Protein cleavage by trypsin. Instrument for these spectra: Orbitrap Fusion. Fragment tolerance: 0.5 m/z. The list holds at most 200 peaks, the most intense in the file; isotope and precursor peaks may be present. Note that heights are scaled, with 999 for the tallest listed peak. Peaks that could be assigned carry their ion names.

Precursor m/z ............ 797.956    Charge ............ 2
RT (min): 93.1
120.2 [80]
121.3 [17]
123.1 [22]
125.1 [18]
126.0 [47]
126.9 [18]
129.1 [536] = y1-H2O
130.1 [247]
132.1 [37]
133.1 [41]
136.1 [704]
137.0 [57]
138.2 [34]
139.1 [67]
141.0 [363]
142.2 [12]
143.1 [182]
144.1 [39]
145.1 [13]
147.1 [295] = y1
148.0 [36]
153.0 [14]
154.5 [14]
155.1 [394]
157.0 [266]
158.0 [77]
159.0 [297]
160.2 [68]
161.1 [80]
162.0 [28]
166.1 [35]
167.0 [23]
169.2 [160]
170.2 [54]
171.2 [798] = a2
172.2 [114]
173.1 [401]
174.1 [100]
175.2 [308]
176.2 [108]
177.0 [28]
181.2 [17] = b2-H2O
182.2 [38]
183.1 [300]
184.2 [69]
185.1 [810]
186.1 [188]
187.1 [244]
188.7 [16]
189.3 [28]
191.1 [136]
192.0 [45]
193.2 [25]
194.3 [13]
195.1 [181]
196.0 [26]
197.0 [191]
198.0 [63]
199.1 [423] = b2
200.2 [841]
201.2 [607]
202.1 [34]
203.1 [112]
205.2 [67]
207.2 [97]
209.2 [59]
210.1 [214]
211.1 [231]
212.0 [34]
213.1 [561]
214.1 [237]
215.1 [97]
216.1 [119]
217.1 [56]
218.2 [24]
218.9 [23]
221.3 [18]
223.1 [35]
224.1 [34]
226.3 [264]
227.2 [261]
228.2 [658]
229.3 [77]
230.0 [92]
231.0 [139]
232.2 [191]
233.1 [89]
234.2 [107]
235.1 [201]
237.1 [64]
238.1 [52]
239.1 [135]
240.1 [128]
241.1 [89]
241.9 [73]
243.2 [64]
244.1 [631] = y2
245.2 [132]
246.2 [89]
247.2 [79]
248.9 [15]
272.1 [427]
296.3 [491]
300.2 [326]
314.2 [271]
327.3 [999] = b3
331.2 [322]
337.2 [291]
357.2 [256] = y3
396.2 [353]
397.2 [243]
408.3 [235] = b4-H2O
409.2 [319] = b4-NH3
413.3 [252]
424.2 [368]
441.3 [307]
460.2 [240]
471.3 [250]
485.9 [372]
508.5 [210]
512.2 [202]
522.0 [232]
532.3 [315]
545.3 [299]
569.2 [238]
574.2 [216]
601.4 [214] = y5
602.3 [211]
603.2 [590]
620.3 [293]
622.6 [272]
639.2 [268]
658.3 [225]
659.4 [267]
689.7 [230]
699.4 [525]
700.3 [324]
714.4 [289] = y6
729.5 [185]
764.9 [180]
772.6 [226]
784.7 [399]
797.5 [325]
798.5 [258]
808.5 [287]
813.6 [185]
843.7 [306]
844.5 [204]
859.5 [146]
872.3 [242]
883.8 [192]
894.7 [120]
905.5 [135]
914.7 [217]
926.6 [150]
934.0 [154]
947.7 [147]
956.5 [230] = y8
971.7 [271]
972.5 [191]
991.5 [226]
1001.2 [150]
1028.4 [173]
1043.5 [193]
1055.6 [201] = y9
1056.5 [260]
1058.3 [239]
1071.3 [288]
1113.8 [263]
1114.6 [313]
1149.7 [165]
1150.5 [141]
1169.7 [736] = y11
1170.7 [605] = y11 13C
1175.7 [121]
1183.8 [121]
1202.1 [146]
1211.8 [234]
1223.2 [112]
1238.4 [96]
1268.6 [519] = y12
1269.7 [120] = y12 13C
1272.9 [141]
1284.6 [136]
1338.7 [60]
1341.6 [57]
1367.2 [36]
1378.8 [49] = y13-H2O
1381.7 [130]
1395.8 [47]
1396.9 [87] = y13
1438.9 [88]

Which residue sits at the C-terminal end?
Lysine, i.e. K.

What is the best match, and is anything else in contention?
VVQVGGVEILDELPK
P(correct): 99%

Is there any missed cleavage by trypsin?
None.

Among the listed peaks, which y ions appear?
y1, y2, y3, y5, y6, y8, y9, y11, y12 and y13.